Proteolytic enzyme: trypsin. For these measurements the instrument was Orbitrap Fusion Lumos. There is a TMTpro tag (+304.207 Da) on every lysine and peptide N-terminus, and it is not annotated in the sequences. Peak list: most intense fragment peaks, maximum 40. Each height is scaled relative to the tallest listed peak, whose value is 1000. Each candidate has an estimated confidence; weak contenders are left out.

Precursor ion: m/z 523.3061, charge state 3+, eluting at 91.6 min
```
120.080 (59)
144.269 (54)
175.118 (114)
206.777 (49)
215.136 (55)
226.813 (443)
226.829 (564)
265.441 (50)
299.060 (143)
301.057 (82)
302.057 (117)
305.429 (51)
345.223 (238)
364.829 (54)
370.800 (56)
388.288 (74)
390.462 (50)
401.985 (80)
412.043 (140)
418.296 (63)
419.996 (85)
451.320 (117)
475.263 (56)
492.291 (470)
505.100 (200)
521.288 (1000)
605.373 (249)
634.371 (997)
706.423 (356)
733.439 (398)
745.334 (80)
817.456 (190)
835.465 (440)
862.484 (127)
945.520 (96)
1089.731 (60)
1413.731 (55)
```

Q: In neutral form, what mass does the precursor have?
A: M = (m/z − 1.00728) × 3 = 1566.896 Da.

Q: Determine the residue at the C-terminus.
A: R, that is, arginine.

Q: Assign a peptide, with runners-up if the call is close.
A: TDIVETLFGIR (confident)

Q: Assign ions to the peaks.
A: y1+ = 175.118 | y3+ = 345.223 | y4+ = 492.291 | y5+ = 605.373 | y6+ = 706.423 | y7+ = 835.465 | b2+ = 521.288 | b3+ = 634.371 | b4+ = 733.439 | b5+ = 862.484 | y4-NH3+ = 475.263 | y7-H2O+ = 817.456 | b6-H2O+ = 945.520 | int. TL = 215.136 | F immonium = 120.080

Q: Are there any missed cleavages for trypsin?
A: No.

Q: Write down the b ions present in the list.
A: b2, b3, b4 and b5.